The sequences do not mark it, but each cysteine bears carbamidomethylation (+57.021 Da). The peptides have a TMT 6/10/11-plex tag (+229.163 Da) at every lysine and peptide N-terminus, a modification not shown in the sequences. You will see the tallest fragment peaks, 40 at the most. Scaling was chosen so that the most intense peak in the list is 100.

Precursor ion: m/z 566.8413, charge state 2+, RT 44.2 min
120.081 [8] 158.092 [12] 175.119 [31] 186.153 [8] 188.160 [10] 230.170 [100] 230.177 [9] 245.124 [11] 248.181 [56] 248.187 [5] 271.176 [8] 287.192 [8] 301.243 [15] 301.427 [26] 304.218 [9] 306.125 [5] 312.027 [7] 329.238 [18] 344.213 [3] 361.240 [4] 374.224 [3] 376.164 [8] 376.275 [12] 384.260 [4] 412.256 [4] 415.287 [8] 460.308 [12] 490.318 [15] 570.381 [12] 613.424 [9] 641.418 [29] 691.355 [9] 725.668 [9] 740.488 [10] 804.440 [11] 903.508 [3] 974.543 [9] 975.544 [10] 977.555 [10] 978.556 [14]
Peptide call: VIAGAVMSR - very high, 99%
Theoretical neutral mass: 1131.6637 Da | Precursor error: +3.8 ppm | Matched intensity: 50% | Cleavages seen: 6 of 8 | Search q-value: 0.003 | Measured neutral mass: 1131.668 Da | Order taken from the database: A3-G4, M7-S8
Peak assignments: y1-NH3 at 158.092 | y1 at 175.119 | whole tag at 230.170 | y2-NH3 at 245.124 | a1 at 301.243 | b1 at 329.238 | y3-NH3 at 376.164 | b4 at 570.381 | a5 at 613.424 | b5 at 641.418 | y7 at 691.355 | b6 at 740.488 | y8 at 804.440

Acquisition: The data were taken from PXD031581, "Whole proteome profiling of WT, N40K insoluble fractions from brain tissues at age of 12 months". The analysed material came from Mus musculus. Experimental condition: run type: fraction series; material: hippocampus; time: 12 months of age; extract: RIPA-insoluble fraction (8 M urea, 2% SDS); tmt mix: wild type and N40K transgenic; fraction: 25. Peptides were generated by digestion with trypsin. Acquired on Q Exactive HF with HCD.